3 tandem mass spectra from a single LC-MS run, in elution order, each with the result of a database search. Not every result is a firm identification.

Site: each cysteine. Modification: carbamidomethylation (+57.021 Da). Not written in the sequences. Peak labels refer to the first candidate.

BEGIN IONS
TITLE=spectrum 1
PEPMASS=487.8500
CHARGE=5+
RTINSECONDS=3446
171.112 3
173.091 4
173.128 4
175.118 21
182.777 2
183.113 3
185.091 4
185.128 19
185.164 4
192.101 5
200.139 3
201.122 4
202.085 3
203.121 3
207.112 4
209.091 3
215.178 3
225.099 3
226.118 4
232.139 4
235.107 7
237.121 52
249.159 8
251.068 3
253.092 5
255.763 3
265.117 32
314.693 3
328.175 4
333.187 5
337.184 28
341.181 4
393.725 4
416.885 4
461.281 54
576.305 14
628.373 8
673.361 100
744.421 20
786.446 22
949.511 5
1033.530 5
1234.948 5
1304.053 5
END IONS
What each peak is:
internal AV	171.112
internal VT-CO	173.128
y1	175.118
internal VT-H2O	183.113
b2	185.128
internal VT	201.122
internal YA-CO	207.112
internal HD-CO	225.099
y2	232.139
internal YA	235.107
internal TY-CO	237.121
internal HD	253.092
internal TY	265.117
y6-H2O^2	328.175
y3	333.187
y6^2	337.184
internal PDK	341.181
y7^2	393.725
y4	461.281
y5	576.305
y6	673.361
y7	786.446
y8	949.511
y9-NH3	1033.530
Best candidate: AIVHDN(deam)KDGTYAVTYIPDKTGR
Match probability: 60%
Competing matches: AIVHDNKDGTYAVTYIPDKTGR as its M+1 isotope, probability 25%

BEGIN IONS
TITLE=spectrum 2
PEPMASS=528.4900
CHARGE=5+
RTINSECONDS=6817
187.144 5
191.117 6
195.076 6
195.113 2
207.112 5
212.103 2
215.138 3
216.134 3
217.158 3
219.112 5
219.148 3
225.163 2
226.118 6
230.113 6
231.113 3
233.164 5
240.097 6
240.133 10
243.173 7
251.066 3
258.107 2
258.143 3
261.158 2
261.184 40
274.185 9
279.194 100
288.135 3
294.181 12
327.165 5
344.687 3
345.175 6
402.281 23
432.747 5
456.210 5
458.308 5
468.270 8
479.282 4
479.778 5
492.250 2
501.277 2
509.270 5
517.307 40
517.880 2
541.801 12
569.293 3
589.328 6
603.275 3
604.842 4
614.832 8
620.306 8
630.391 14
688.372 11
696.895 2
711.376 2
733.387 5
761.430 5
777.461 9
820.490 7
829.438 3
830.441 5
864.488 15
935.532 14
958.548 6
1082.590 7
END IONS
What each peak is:
b2-H2O	212.103
b2	230.113
y2	274.185
y3	402.281
y7^2	432.747
y8^2	468.270
y4	517.307
y9^2	541.801
y5	630.391
y12-H2O^2	711.376
y6	777.461
y7	864.488
y8	935.532
y9	1082.590
Best candidate: TQEKEQIKTLNN(deam)KFASFIDKVR
Match probability: 30%
Competing matches: TQEKEQIKTLN(deam)NKFASFIDKVR, probability 25%; TQEKEQIKTLNNKFASFIDKVR as its M+1 isotope, probability 20%; TQEKEQ(deam)IKTLNNKFASFIDKVR, probability 15%

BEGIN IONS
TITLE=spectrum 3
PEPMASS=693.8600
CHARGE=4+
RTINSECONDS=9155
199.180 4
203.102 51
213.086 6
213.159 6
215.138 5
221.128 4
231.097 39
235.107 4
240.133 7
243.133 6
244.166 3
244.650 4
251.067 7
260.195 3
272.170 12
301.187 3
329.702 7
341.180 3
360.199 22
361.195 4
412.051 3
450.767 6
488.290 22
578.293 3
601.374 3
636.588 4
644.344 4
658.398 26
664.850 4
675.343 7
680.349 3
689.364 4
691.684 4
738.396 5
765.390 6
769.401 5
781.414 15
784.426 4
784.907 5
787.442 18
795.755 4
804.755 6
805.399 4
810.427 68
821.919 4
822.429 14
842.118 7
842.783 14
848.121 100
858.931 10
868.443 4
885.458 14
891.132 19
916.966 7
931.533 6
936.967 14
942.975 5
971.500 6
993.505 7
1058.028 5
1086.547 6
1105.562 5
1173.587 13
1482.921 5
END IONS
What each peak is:
a2	203.102
b2-H2O	213.086
internal EI-CO	215.138
b2	231.097
internal EI	243.133
y4^2	244.650
y5^2	301.187
y6^2	329.702
y3	360.199
y8^2	450.767
y4	488.290
y5	601.374
y6	658.398
prec-H2O^4	689.364
y19^3	738.396
y20^3	781.414
y14-NH3^2	784.426
y7	787.442
y21^3	810.427
y22^3	848.121
y23^3	891.132
b16^2	936.967
b17^2	993.505
b18^2	1058.028
b19^2	1086.547
Best candidate: TEISEMNRNISRLQAEIEGLKGQR
Match probability: 90%
Competing matches: -
Share of listed intensity explained: 67%; Bond coverage: 11 of 23

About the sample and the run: Sample origin: Homo sapiens. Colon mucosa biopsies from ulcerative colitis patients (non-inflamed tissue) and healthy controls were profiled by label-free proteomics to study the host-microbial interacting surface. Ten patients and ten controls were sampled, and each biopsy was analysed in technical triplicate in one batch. Enzyme: trypsin. Spectra were acquired by HCD fragmentation.